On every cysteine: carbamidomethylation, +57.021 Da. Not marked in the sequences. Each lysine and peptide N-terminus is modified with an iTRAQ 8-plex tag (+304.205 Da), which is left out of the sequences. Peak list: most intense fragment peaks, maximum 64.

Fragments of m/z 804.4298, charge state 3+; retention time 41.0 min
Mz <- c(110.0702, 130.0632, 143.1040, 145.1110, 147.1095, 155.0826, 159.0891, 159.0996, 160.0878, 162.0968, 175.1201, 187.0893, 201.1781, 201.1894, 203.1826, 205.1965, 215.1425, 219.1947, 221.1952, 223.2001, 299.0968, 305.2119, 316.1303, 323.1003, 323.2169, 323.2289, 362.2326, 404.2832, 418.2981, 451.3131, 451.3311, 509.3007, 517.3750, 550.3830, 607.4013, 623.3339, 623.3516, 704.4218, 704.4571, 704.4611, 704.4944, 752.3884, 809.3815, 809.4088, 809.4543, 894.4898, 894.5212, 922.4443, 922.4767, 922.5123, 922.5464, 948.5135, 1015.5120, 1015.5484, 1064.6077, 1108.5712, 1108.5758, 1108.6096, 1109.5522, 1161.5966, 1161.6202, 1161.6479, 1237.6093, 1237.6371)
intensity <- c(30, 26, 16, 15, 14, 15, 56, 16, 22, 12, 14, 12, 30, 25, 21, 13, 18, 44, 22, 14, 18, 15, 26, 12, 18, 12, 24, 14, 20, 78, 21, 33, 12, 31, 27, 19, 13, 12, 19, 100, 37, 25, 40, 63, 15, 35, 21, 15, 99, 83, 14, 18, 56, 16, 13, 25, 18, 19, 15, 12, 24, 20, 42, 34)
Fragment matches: W immonium (159.0891), cleaved tag (305.2119), b1 (362.2326), y1 (451.3131), b2 (509.3007), y2 (550.3830), y3 (607.4013), b3 (623.3516), y4 (704.4611), b4 (752.3884), b5 (809.4088), a6 (894.4898), b6 (922.4767), b7 (1108.5712), b8 (1237.6093)
Likeliest peptide: GFNEGLWEIENNPGVK, probability 0.99
Modified residues: only the fixed ones | Monoisotopic mass: 2410.2742 Da | Explained intensity: 39% | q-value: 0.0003 | From protein: Hepatoma-derived growth factor-related protein 3 (Hdgfl3, Q9JMG7) | Location: 80-95 | Taxon: Mus musculus | Observed mass: 2410.268 Da

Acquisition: The material is from Mus musculus. Sample conditions: material: cultured fibroblast cells; time: 24 h treatment; medium: DMEM with 10% fetal bovine serum; mixed in run: normal NIH-3T3 and Ras-transformed NIH-3T3 cells treated with vehicle (DMSO), geldanamycin, PU-H71 or pochoxime A. Proteins were cut into peptides with trypsin. For these measurements the instrument was TripleTOF 5600.